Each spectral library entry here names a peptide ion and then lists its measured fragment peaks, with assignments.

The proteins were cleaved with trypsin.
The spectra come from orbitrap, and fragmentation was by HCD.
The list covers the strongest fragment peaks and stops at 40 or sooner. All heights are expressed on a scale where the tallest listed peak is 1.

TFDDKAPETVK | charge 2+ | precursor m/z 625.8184
m/z=101.07, I=0.10
m/z=110.07, I=0.07
m/z=120.08, I=0.27 imm(F)
m/z=129.10, I=0.58 y1-18
m/z=130.09, I=0.21 y1-17
m/z=136.08, I=0.11
m/z=147.11, I=0.35 y1
m/z=173.13, I=0.14 internal-TV-28
m/z=175.12, I=0.09
m/z=176.11, I=0.05
m/z=177.10, I=0.04
m/z=201.12, I=0.05 internal-TV
m/z=221.13, I=1.00 a2
m/z=226.12, I=0.05
m/z=227.10, I=0.07 internal-PE
m/z=234.15, I=0.06
m/z=244.13, I=0.06 internal-DK
m/z=246.18, I=0.09 y2
m/z=249.12, I=0.15 b2
m/z=263.10, I=0.05 internal-FD
m/z=277.12, I=0.05
m/z=283.14, I=0.04
m/z=310.14, I=0.05 internal-PET-18
m/z=328.15, I=0.10 internal-PET
m/z=341.15, I=0.04
m/z=347.23, I=0.12 y3
m/z=359.16, I=0.04 internal-DDK
m/z=364.15, I=0.06 b3
m/z=412.18, I=0.04
m/z=427.22, I=0.04 internal-PETV
m/z=430.20, I=0.07 internal-DDKA
m/z=464.22, I=0.04
m/z=573.33, I=0.39 y5
m/z=575.29, I=0.06
m/z=644.36, I=0.19 y6
m/z=660.30, I=0.06 b6-18
m/z=678.31, I=0.12 b6
m/z=772.46, I=0.08 y7
m/z=887.49, I=0.08 y8
m/z=1002.52, I=0.19 y9
Confidence: very high

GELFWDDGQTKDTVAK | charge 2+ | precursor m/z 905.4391
m/z=110.07, I=0.07
m/z=120.08, I=0.55 imm(F)
m/z=129.10, I=0.44 y1-18
m/z=130.07, I=0.10
m/z=130.09, I=0.17 y1-17
m/z=132.08, I=0.07
m/z=136.08, I=0.17
m/z=141.07, I=0.08
m/z=147.11, I=0.42 y1
m/z=159.08, I=0.24 a2
m/z=159.09, I=0.55 imm(W)
m/z=175.09, I=0.15
m/z=175.12, I=0.09
m/z=187.07, I=0.98 b2
m/z=200.14, I=0.07 y2-18
m/z=201.13, I=0.07 y2-17
m/z=218.15, I=0.42 y2
m/z=230.15, I=0.09 internal-TK
m/z=233.17, I=0.17 internal-LF-28
m/z=261.16, I=0.06 internal-LF
m/z=272.16, I=0.15 a3
m/z=300.16, I=1.00 b3
m/z=306.16, I=0.17 internal-FW-28
m/z=317.22, I=0.10 y3
m/z=334.16, I=0.08 internal-FW
m/z=418.27, I=0.12 y4
m/z=419.23, I=0.09 a4
m/z=447.23, I=0.06 b4
m/z=533.29, I=0.10 y5
m/z=645.28, I=0.09
m/z=661.39, I=0.12 y6
m/z=760.32, I=0.06
m/z=762.44, I=0.12 y7
m/z=861.36, I=0.08
m/z=946.41, I=0.08
m/z=947.52, I=0.20 y9
m/z=1062.55, I=0.13 y10
m/z=1146.49, I=0.07
m/z=1177.57, I=0.38 y11
m/z=1363.66, I=0.27 y12
Confidence: very high

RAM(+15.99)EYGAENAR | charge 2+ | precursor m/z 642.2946
m/z=102.06, I=0.04 imm(E)
m/z=110.07, I=0.04
m/z=112.09, I=0.05 imm(R-17)
m/z=120.08, I=0.03
m/z=126.06, I=0.07
m/z=129.10, I=0.11
m/z=130.09, I=0.05
m/z=136.08, I=0.09 imm(Y)
m/z=147.11, I=0.09
m/z=157.11, I=0.03 y1-18
m/z=158.09, I=0.05 y1-17
m/z=159.09, I=0.03
m/z=175.12, I=0.21 y1
m/z=207.11, I=0.20
m/z=229.13, I=0.04 y2-17
m/z=235.11, I=0.16
m/z=258.15, I=0.04
m/z=258.16, I=0.04
m/z=261.09, I=0.04
m/z=272.12, I=0.03
m/z=276.16, I=0.05
m/z=360.20, I=0.04 y3
m/z=386.22, I=0.04
m/z=407.20, I=0.07
m/z=416.22, I=0.05
m/z=567.28, I=0.16
m/z=601.78, I=0.24
m/z=610.30, I=1.00 parent-64^2
m/z=617.30, I=0.03 y6
m/z=633.78, I=0.04 parent-17^2
m/z=634.78, I=0.06
m/z=780.37, I=0.04 y7
m/z=860.39, I=0.04 b8-64
m/z=909.41, I=0.04 y8
m/z=992.44, I=0.04 y9-64
m/z=995.49, I=0.03
m/z=1017.48, I=0.03
m/z=1063.48, I=0.06 y10-64
m/z=1077.56, I=0.04
m/z=1106.48, I=0.05
Confidence: very high

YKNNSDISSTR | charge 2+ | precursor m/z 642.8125
m/z=101.11, I=0.05 imm(K)
m/z=110.07, I=0.06
m/z=129.10, I=1.00
m/z=130.09, I=0.05
m/z=136.08, I=0.35 imm(Y)
m/z=147.11, I=0.16
m/z=155.08, I=0.04
m/z=158.09, I=0.04 y1-17
m/z=173.09, I=0.05
m/z=175.12, I=0.19 y1
m/z=201.09, I=0.08
m/z=213.16, I=0.04
m/z=226.12, I=0.07
m/z=244.17, I=0.06
m/z=275.14, I=0.04 b2-17
m/z=292.17, I=0.08 b2
m/z=310.18, I=0.04
m/z=367.20, I=0.12
m/z=406.21, I=0.04 b3
m/z=420.72, I=0.04
m/z=429.25, I=0.04
m/z=450.23, I=0.07 y4
m/z=468.26, I=0.05
m/z=479.26, I=0.04
m/z=514.27, I=0.12
m/z=515.32, I=0.06
m/z=528.33, I=0.06
m/z=552.77, I=0.04 y10-17^2
m/z=561.28, I=0.08 y10^2
m/z=563.32, I=0.12 y5
m/z=566.76, I=0.04
m/z=678.34, I=0.06 y6
m/z=729.40, I=0.06
m/z=765.38, I=0.12 y7
m/z=857.46, I=0.06
m/z=879.42, I=0.15 y8
m/z=972.49, I=0.13
m/z=976.44, I=0.07 y9-17
m/z=993.46, I=0.45 y9
m/z=1172.83, I=0.04
Confidence: very high

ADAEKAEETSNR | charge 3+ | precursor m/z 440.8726
m/z=102.06, I=0.17 imm(E)
m/z=110.07, I=0.51
m/z=115.09, I=0.08
m/z=129.10, I=1.00
m/z=130.09, I=0.07
m/z=136.08, I=0.26
m/z=141.07, I=0.42
m/z=145.06, I=0.07
m/z=147.11, I=0.15
m/z=159.08, I=0.47 a2
m/z=173.09, I=0.10
m/z=175.12, I=0.18 y1
m/z=187.07, I=0.39 b2
m/z=207.09, I=0.06
m/z=207.11, I=0.15
m/z=232.09, I=0.08
m/z=240.13, I=0.24
m/z=244.17, I=0.06
m/z=252.11, I=0.14
m/z=289.16, I=0.07 y2
m/z=329.18, I=0.08 internal-AEK
m/z=347.18, I=0.06
m/z=376.20, I=0.19 y3
m/z=439.22, I=0.08
m/z=447.23, I=0.11
m/z=467.73, I=0.19 y8^2
m/z=477.24, I=0.26 y4
m/z=497.24, I=0.06
m/z=514.28, I=0.16
m/z=518.27, I=0.20
m/z=606.29, I=0.25 y5
m/z=625.29, I=0.08 y11^2
m/z=627.36, I=0.13
m/z=645.36, I=0.09
m/z=717.32, I=0.07 y6-18
m/z=735.33, I=0.42 y6
m/z=741.40, I=0.21
m/z=788.36, I=0.11 y7-18
m/z=806.37, I=0.79 y7
m/z=934.46, I=0.20 y8
Confidence: very high